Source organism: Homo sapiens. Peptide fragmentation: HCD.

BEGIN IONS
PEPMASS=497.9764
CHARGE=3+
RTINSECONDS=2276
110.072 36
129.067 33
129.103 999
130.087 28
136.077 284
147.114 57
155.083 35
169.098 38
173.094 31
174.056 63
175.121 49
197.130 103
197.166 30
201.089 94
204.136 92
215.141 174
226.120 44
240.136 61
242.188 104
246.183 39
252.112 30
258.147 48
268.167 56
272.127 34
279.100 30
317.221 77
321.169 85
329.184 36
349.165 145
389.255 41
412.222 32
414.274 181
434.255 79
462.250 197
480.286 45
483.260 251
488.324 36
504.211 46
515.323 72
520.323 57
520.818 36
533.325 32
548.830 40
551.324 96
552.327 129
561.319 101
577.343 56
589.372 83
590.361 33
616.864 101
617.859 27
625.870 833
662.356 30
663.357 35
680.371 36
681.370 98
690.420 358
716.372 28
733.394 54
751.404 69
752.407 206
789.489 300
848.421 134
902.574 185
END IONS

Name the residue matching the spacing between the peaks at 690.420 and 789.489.
The gap is 99.069, which matches valine (V), residue mass 99.068.

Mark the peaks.
110.07 Imm-H | 175.12 y1+ | 242.19 b2+ | 252.11 internal GGH | 349.17 internal PGGH | 389.26 y3+ | 462.25 internal PGGHL | 488.32 y4+ | 520.32 y9++ | 548.83 y10++ | 561.32 internal PGGHLV | 577.34 y11++ | 589.37 y5+ | 616.86 y12-H2O++ | 625.87 y12++ | 690.42 y6+ | 789.49 y7+ | 902.57 y8+

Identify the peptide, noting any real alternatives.
LKPGGHLVTTVTLR
Posterior probability: 99%

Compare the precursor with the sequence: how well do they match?
The computed m/z is 497.9717; the error is therefore +9.4 ppm.

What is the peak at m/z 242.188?
That's b2+ at m/z 242.188, in other words the first 2 residues (LK), charge 1+.

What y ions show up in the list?
y1, y3, y4, y5, y6, y7, y8, y9, y10, y11 and y12.